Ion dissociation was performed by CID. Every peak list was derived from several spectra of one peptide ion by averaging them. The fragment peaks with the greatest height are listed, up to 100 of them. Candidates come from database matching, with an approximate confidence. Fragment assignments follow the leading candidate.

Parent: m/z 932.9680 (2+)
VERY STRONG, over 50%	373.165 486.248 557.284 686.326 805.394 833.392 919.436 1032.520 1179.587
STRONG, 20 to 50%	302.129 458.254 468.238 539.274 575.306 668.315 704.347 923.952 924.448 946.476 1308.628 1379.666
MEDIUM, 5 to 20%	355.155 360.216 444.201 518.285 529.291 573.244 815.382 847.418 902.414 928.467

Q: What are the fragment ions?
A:
302.129 b3
355.155 b4-H2O
360.216 y3
373.165 b4
458.254 a5
468.238 b5-H2O
486.248 b5
518.285 y5
529.291 a6
539.274 b6-H2O
557.284 b6
575.306 y6
668.315 b7-H2O
686.326 b7
704.347 y7
805.394 y8
815.382 b8-H2O
833.392 b8
902.414 y9-NH3
919.436 y9
923.952 precursor-H2O++
924.448 precursor-NH3++
928.467 b9-H2O
946.476 b9
1032.520 y10
1179.587 y11
1308.628 y12
1379.666 y13

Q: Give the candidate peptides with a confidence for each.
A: {"TAEALAEFLNTEGGTNVK": "99%"}

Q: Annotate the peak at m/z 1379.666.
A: Assignment for m/z 1379.666: y13, i.e. the last 13 residues (AEFLNTEGGTNVK), charge 1+.